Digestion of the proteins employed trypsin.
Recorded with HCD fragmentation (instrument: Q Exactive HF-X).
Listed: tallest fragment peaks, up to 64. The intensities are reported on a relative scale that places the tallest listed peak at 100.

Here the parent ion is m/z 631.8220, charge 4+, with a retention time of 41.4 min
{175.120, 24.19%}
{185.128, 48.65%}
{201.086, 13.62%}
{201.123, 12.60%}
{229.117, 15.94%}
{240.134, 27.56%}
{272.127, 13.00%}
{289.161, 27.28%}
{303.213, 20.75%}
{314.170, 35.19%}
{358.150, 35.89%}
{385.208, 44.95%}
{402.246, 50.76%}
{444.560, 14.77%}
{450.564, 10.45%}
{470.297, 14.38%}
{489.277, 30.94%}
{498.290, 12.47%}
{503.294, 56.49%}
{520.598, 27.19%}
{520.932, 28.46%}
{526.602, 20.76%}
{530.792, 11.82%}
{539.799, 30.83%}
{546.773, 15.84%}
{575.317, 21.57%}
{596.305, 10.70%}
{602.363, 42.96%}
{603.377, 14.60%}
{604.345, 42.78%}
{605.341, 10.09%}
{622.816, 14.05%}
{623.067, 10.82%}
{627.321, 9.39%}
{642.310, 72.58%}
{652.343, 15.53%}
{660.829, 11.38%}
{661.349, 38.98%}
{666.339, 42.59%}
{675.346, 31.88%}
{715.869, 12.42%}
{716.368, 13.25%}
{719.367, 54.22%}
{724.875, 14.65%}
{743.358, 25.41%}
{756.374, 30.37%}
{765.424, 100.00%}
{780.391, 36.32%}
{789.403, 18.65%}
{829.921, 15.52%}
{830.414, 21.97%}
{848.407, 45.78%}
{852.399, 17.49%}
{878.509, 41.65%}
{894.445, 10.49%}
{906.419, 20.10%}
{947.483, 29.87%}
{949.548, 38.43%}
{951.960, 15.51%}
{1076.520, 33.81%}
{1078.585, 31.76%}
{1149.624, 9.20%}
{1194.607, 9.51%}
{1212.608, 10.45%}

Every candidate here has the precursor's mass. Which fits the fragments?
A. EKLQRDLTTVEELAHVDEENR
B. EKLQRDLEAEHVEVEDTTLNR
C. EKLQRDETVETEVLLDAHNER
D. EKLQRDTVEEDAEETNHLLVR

Answer: B
Per candidate, the matched b and y ions number 3 for A, 16 for B, 2 for C and 2 for D.

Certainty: 0.99
Identified fragments: 175.120 = y1 | 289.161 = y2 | 402.246 = y3 | 503.294 = y4 | 604.345 = y5 | 719.367 = y6 | 848.407 = y7 | 947.483 = y8 | 1076.520 = y9 | 756.374 = y19^3 | 1212.608 = b10 | 675.346 = b11^2 | 450.564 = b11^3 | 724.875 = b12^2 | 789.403 = b13^2 | 526.602 = b13^3 | 830.414 = y7-H2O | 240.134 = b2-H2O | 1194.607 = b10-H2O | 666.339 = b11-H2O^2 | 715.869 = b12-H2O^2 | 716.368 = b12-NH3^2 | 780.391 = b13-H2O^2 | 829.921 = b14-H2O^2 | 894.445 = b15-H2O^2 | 951.960 = b16-H2O^2 | 627.321 = parent-H2O^4 | 201.086 = int. EA | 201.123 = int. DL-CO | 229.117 = int. DL
Apparently also in the isolation window: LAEALYIADRK, 2+, precursor 631.86. Ions: 185.128 = b2 | 303.213 = y2 | 314.170 = b3 | 385.208 = b4 | 489.277 = y4 | 498.290 = b5 | 602.363 = y5 | 765.424 = y6 | 878.509 = y7 | 949.548 = y8 | 1078.585 = y9 | 1149.624 = y10